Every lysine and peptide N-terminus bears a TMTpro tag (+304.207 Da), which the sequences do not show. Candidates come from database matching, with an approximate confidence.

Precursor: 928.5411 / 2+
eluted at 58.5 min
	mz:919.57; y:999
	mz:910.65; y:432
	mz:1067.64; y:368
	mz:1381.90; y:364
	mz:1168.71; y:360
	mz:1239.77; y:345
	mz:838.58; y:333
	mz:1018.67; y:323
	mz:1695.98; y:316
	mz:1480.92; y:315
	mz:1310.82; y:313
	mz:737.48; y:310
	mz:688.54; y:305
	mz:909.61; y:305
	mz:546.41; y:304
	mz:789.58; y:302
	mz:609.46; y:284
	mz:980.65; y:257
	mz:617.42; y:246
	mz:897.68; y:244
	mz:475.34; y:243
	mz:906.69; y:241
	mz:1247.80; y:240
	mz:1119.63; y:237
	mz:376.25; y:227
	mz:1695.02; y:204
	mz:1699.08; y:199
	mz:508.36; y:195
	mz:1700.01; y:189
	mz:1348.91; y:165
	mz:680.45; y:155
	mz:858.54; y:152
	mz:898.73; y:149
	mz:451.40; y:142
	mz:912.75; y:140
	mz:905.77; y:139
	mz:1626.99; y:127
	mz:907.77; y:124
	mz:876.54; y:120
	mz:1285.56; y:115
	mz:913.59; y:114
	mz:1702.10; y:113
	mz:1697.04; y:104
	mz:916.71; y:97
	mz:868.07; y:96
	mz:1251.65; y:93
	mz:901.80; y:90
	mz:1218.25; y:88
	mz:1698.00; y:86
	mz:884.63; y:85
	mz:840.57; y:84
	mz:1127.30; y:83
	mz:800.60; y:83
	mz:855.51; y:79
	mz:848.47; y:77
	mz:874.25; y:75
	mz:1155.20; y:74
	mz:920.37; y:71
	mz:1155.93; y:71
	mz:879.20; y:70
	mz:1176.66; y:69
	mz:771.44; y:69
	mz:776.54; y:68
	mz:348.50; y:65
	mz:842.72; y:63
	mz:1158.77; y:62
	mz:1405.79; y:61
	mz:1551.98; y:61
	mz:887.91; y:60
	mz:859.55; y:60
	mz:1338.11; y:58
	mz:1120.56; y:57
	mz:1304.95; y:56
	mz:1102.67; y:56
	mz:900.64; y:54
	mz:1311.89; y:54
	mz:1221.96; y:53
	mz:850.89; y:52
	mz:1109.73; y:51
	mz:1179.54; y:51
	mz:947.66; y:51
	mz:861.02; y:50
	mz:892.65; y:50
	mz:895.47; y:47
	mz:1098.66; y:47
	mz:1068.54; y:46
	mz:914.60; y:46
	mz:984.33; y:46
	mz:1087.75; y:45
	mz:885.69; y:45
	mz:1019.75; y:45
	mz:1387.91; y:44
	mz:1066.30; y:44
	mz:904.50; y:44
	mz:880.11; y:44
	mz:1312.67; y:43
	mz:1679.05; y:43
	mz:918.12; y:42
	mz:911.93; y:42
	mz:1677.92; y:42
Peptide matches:
1. AVAAATSAATGATGK (prob. 0.99)
Modifications: only the fixed ones
Intensity explained: 59%
Observed mass: 1855.068 Da
Peaks accounted for: 451.40 -> y1 | 508.36 -> y2 | 609.46 -> y3 | 680.45 -> y4 | 737.48 -> y5 | 838.58 -> y6 | 909.61 -> y7 | 980.65 -> y8 | 1067.64 -> y9 | 1168.71 -> y10 | 1239.77 -> y11 | 1310.82 -> y12 | 1381.90 -> y13 | 1480.92 -> y14 | 376.25 -> b1 | 475.34 -> b2 | 546.41 -> b3 | 617.42 -> b4 | 688.54 -> b5 | 789.58 -> b6 | 876.54 -> b7 | 947.66 -> b8 | 1018.67 -> b9 | 1119.63 -> b10 | 1176.66 -> b11 | 1247.80 -> b12 | 1348.91 -> b13 | 1405.79 -> b14 | 892.65 -> y7-NH3 | 858.54 -> b7-H2O | 1158.77 -> b11-H2O | 1387.91 -> b14-H2O | 919.57 -> parent-H2O++ | 859.55 -> b7-H2O iso1 | 1019.75 -> b9 iso1 | 1068.54 -> y9 iso1 | 1120.56 -> b10 iso1 | 1311.89 -> y12 iso1

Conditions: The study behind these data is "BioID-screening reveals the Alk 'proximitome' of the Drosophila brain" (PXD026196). The material is from Drosophila melanogaster. Conditions of this sample: material: larval brain; extract: streptavidin pull-down of biotinylated proteins. The proteins underwent trypsin digestion. Fragmentation by CID; spectra measured on Orbitrap Fusion Lumos. MS2 resolution: low (0.5 m/z tolerance).